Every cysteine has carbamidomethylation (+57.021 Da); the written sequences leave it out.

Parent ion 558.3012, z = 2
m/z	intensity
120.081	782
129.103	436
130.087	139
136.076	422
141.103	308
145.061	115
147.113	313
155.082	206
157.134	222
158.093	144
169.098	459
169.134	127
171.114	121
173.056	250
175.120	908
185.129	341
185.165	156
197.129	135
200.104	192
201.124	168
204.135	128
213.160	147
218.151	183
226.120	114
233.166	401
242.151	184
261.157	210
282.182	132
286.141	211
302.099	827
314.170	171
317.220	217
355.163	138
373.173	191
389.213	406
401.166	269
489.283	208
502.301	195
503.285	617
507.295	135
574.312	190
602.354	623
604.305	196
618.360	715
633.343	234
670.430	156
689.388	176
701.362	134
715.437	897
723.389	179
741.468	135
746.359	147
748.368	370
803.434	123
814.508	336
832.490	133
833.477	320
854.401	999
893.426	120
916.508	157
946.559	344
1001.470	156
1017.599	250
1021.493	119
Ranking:
- N[+0.9840]GEVLVGEVAK, 98%
Chemical formula: C48H82N12O18
Monoisotopic mass: 1114.5870 Da
Bonds covered: 8 of 10
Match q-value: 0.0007
Source protein: Chaperone protein DnaK (dnaK1, A0ABY3Z805)
Taxon: Streptomyces rimosus
Measured neutral mass: 1114.588 Da
Peaks accounted for:
* 715.44 = y7
* 302.10 = b3
* 602.35 = y6
* 503.29 = y5
* 129.10 = y1-H2O
* 814.51 = y8
* 147.11 = y1
* 401.17 = b4
* 173.06 = b2
* 317.22 = y3
* 286.14 = internal GEV
* 373.17 = a4
* 218.15 = y2
* 201.12 = y2-NH3
* 130.09 = y1-NH3
* 145.06 = a2

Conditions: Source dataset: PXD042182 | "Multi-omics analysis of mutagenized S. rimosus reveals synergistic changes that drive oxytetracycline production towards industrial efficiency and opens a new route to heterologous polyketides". Source species: Streptomyces rimosus subsp. rimosus. Sample conditions: material: cells. Digestion was done with trypsin. The peptides were measured on Q Exactive HF. The software merged each recognised isotope cluster into one peak at charge 1.